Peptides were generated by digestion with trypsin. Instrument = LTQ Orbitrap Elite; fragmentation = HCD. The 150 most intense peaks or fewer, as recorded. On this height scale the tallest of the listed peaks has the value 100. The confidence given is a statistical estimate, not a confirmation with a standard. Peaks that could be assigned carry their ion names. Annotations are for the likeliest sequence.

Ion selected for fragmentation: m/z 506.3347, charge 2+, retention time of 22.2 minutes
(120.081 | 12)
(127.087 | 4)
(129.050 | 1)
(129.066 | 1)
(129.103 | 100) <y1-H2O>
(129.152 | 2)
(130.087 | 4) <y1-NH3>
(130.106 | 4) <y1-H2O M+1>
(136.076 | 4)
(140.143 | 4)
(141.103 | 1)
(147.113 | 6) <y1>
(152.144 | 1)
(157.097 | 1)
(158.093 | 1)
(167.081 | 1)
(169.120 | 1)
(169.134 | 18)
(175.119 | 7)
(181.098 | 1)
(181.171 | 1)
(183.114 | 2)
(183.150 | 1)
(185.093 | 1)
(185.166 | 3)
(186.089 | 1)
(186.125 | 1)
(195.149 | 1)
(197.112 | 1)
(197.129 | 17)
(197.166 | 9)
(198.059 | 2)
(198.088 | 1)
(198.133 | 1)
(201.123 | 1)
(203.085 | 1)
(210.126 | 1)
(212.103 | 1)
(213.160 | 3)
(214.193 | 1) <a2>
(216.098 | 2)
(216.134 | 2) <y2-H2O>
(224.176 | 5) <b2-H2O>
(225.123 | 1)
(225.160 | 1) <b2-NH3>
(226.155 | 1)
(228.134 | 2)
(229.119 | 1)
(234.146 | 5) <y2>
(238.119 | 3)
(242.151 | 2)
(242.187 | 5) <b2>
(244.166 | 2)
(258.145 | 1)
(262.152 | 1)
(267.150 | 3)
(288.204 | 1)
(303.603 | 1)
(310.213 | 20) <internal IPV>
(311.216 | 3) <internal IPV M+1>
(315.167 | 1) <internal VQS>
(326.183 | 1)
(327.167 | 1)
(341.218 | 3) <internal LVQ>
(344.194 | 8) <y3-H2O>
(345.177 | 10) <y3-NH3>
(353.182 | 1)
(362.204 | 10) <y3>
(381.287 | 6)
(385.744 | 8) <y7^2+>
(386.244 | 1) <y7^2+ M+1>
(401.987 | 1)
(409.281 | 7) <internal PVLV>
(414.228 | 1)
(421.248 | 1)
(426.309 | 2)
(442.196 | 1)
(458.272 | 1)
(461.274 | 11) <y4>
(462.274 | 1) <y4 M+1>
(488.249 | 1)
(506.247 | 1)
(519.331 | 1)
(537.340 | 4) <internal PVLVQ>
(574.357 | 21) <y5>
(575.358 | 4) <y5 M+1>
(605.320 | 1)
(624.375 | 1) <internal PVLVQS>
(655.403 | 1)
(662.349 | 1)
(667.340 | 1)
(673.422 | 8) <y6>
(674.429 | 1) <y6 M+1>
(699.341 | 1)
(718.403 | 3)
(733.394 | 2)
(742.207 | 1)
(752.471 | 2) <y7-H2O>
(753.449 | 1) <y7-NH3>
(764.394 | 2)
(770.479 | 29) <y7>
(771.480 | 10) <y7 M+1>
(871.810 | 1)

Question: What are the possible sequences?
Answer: KIPVLVQSK
Estimated confidence: 99%

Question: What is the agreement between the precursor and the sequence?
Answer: Theory gives m/z 506.3317; the error is then +6.0 ppm.

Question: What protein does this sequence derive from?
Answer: GTP-binding protein 1 (GTPBP1, O00178), residues 336 to 344.